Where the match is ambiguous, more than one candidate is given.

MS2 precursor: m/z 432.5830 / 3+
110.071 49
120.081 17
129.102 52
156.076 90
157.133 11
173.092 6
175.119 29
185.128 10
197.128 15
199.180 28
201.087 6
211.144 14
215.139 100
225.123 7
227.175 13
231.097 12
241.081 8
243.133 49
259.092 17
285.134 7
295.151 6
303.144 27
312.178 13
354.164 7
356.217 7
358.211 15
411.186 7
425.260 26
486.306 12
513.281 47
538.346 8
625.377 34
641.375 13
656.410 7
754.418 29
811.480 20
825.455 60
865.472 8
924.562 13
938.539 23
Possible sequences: {"LEELGLKPLFH": 0.99}
Monoisotopic mass: 1294.7285 Da
Error: -1.0 ppm
Matched intensity: 57%
Peptide ends: one end was not made by the enzyme
Residues whose order the peaks leave open: L1-E2, G5-L6, P8-L9
What each peak is:
156.076: y1
303.144: y2
513.281: y4
641.375: y5
811.480: y7
924.562: y8
243.133: b2
285.134: y2-H2O
225.123: b2-H2O
354.164: b3-H2O
215.139: a2
211.144: internal-PL
231.097: internal-EE-CO
241.081: internal-EE-H2O
259.092: internal-EE
358.211: internal-PLF
486.306: internal-KPLF
110.071: H immonium
120.081: F immonium

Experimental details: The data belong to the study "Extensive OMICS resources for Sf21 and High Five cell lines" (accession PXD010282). The study's record names Spodoptera frugiperda and Trichoplusia ni. Sample conditions: strain: Sf21; material: cells; extract: tryptic peptides, high pH reversed-phase prefractionated; method: MaxQuant Andromeda peak list, HCD FTMS. Digested with trypsin. The software merged each recognised isotope cluster into one peak at charge 1.